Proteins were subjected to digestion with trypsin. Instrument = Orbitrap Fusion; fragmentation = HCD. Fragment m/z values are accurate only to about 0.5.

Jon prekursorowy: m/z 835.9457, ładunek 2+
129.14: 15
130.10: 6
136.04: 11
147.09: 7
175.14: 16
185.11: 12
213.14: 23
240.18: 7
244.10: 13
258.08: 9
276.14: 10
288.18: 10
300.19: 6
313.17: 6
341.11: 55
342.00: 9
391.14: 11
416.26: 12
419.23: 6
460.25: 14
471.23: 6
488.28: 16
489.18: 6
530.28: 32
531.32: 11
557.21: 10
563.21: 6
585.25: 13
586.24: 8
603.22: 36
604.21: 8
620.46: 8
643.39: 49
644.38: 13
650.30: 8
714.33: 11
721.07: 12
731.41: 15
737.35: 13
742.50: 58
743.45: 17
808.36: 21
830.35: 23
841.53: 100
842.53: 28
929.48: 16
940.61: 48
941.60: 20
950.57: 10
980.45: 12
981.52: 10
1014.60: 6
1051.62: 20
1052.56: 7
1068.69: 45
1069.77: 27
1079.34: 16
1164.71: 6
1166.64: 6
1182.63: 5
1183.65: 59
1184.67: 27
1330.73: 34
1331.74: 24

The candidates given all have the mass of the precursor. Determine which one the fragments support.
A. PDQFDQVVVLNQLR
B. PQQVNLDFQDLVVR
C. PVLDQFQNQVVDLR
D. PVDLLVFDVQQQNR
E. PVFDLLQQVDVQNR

Answer: A, PDQFDQVVVLNQLR.

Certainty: very high
What each peak is: 175.14 [y1]; 185.11 [a2]; 213.14 [b2]; 288.18 [y2]; 313.17 [a3]; 341.11 [b3]; 416.26 [y3]; 460.25 [a4]; 471.23 [b4-NH3]; 488.28 [b4]; 489.18 [b4 iso1]; 530.28 [y4]; 531.32 [y4 iso1]; 585.25 [b5-H2O]; 603.22 [b5]; 604.21 [b5 iso1]; 643.39 [y5]; 644.38 [y5 iso1]; 714.33 [b6-NH3]; 721.07 [y12-H2O++]; 731.41 [b6]; 742.50 [y6]; 743.45 [y6 iso1]; 830.35 [b7]; 841.53 [y7]; 842.53 [y7 iso1]; 929.48 [b8]; 940.61 [y8]; 941.60 [y8 iso1]; 1051.62 [y9-NH3]; 1052.56 [y9-NH3 iso1]; 1068.69 [y9]; 1069.77 [y9 iso1]; 1166.64 [y10-NH3]; 1183.65 [y10]; 1184.67 [y10 iso1]; 1330.73 [y11]; 1331.74 [y11 iso1]